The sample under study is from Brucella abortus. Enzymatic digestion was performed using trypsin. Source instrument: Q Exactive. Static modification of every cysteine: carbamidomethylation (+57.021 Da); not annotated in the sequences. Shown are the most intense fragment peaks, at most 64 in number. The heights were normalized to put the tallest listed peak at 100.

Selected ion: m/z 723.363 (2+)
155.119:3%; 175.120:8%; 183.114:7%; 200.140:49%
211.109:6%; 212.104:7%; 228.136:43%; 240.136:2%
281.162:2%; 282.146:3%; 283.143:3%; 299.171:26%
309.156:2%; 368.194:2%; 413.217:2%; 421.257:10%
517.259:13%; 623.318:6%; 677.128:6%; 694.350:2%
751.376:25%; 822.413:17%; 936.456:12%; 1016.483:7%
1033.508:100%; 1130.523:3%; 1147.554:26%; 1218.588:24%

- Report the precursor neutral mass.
  It is 1444.711 Da, since (m/z − 1.00728) × 2 gives that value.

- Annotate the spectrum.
  y1 175.120; y3 421.257; y5 623.318; y6 694.350; y7 751.376; y8 822.413; y9 936.456; y10 1033.508; y10^2 517.259; y11 1147.554; y12 1218.588; b2 228.136; b3 299.171; b4 413.217; y10-17 1016.483; y11-17 1130.523; b2-17 211.109; b3-18 281.162; b3-17 282.146; a2 200.140; NP internal 212.104; ANP internal 283.143

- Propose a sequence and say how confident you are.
  - NLANPNAGASDFVR (0.99)

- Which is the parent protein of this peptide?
  3,4-dihydroxy-2-butanone 4-phosphate synthase (ribB, Q2YMF7), residues 112 to 125.

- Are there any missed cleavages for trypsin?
  Missed sites: 0.